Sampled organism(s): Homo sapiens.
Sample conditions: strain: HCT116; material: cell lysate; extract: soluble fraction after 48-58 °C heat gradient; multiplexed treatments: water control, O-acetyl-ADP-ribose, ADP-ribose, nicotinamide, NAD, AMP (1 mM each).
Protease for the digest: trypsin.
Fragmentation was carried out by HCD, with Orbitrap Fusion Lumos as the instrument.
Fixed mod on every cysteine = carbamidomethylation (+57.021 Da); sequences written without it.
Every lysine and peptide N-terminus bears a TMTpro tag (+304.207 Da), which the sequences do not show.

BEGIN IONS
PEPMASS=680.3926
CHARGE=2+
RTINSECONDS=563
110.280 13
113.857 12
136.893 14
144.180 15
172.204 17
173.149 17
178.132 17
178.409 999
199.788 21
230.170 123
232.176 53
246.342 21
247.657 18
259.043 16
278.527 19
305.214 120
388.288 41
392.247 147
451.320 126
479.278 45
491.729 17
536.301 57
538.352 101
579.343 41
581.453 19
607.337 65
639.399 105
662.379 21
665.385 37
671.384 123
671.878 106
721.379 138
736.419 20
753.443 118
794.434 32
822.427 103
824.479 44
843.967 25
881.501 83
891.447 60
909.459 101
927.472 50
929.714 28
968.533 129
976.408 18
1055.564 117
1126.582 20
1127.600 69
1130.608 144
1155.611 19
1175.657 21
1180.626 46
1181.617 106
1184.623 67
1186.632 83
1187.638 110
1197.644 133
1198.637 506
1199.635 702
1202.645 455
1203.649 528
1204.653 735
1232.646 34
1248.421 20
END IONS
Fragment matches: 451.32: y1 +K, 538.35: y2 +S, 639.40: y3 +T, 753.44: y4 +N, 824.48: y5 +A, 881.50: y6 +G, 968.53: y7 +S, 392.25: b1 +S, 479.28: b2 +S, 536.30: b3 +G, 607.34: b4 +A, 721.38: b5 +N, 822.43: b6 +T, 909.46: b7 +S, 736.42: y4-NH3, 891.45: b7-H2O, 579.34: a4, 794.43: a6, 671.38: p-H2O++, 671.88: p-NH3++, 305.21: cleaved tag
First choice: SSGANTSK
Certainty: 99%
Not ruled out: none
Modifications: only the fixed ones
Monoisotopic mass: 1358.7651 Da
Explained intensity: 25%
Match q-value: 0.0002
Protein match: Trimethylguanosine synthase (TGS1, Q96RS0)
Taxon: Homo sapiens
Order not shown by the fragments: none